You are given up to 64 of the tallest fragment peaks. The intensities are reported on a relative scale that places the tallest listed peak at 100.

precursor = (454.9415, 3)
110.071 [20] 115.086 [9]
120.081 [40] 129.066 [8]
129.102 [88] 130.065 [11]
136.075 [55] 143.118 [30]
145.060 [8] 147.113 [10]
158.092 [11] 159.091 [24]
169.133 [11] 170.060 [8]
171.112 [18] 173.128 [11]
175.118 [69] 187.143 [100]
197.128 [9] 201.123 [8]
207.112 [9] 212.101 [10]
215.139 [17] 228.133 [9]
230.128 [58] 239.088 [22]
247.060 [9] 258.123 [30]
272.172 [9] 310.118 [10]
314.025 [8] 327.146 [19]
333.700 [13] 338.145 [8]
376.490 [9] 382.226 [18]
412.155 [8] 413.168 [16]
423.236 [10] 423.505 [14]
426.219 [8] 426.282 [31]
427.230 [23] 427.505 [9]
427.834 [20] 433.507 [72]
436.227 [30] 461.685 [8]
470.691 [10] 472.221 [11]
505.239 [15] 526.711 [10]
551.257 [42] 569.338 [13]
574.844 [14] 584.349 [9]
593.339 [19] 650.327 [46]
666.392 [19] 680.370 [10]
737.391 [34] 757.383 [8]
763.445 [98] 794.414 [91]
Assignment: TISGIKPPPSLPR (99%)
Modified residues: none; Calculated monoisotopic mass: 1361.8031 Da; Precursor error: -0.3 ppm; Share of listed intensity explained: 27%; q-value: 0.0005
Explained peaks: y1-NH3 158.092; y1 175.118; a2 187.143; b2-H2O 197.128; b2 215.139; y4-NH3^2 228.133; y2 272.172; y6^2 333.700; y7^2 382.226; y5 569.338; y11^2 574.844; y6 666.392; y7 763.445

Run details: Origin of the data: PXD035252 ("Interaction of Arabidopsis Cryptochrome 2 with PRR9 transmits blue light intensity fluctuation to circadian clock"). In terms of species, the sample is from Arabidopsis thaliana. Protein cleavage by trypsin. The spectra come from Orbitrap Fusion Lumos, and fragmentation was by HCD.